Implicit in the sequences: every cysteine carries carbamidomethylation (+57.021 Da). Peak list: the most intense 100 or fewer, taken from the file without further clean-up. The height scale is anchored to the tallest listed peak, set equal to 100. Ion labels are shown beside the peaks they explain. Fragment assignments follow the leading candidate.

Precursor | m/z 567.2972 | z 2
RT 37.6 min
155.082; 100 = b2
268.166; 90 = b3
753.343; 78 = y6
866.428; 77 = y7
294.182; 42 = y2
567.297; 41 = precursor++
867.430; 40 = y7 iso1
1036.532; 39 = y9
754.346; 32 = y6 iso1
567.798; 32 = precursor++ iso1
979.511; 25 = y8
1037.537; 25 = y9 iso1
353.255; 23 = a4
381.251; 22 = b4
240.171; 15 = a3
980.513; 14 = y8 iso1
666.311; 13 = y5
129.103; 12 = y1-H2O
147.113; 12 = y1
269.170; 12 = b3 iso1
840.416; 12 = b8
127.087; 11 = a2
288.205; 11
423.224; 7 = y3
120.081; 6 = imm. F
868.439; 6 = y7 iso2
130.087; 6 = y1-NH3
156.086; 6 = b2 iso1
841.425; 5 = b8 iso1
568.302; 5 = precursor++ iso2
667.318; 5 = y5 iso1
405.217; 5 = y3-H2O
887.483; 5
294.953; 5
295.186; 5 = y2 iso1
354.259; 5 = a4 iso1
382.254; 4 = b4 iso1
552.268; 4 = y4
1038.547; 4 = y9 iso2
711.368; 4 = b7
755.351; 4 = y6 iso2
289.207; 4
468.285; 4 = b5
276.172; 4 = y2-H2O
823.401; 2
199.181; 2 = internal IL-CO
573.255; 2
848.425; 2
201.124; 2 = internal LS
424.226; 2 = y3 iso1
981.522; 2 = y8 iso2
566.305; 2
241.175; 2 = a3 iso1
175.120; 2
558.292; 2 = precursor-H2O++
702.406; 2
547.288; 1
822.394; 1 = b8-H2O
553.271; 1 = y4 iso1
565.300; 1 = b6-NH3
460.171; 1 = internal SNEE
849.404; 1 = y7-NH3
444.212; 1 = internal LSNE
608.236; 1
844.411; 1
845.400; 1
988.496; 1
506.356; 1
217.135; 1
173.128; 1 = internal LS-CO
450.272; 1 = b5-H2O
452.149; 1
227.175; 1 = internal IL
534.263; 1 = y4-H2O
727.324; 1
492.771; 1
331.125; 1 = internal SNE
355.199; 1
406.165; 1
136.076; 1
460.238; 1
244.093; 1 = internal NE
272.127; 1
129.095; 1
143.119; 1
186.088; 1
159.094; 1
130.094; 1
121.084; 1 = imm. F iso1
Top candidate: PGILSNEEFK 99%
PTMs: none
Calculated monoisotopic mass: 1132.5764 Da
Error: +3.0 ppm
Backbone bonds with an ion: 9 of 9
Protein: Cyclin-dependent kinase 16 (CDK16, Q00536)
Measured neutral mass: 1132.580 Da
Order not shown by the fragments: none

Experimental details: The sample was obtained from Homo sapiens. Precursors were fragmented using HCD.